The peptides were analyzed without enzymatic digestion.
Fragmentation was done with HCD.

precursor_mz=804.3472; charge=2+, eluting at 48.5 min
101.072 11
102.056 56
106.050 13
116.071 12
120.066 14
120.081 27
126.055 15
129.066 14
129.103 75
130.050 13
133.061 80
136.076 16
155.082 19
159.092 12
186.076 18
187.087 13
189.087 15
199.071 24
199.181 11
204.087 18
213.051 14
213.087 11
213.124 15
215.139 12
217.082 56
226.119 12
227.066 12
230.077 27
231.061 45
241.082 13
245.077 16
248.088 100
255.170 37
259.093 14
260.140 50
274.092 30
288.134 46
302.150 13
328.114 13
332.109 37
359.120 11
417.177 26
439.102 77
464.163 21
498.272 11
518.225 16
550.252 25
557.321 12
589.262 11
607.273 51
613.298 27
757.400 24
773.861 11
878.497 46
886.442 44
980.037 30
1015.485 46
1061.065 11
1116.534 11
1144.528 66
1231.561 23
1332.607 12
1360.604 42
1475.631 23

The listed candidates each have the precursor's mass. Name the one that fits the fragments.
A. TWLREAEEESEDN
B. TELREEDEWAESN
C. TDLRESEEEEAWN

Option: A; peptide: TWLREAEEESEDN.

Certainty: very strong, 99%
Fragment ions: 133.061 is y1, 248.088 is y2, 464.163 is y4, 288.134 is b2, 557.321 is b4, 757.400 is b6, 886.442 is b7, 1015.485 is b8, 1144.528 is b9, 1231.561 is b10, 1360.604 is b11, 1475.631 is b12, 230.077 is y2-H2O, 231.061 is y2-NH3, 359.120 is y3-H2O, 607.273 is b10-H2O^2+, 260.140 is a2, 1116.534 is a9, 1332.607 is a11, 189.087 is int(ES-CO), 199.071 is int(ES-H2O), 217.082 is int(ES), 227.066 is int(ED-H2O), 241.082 is int(EE-H2O), 245.077 is int(ED), 259.093 is int(EE), 332.109 is int(SED), 102.056 is Imm-E, 159.092 is Imm-W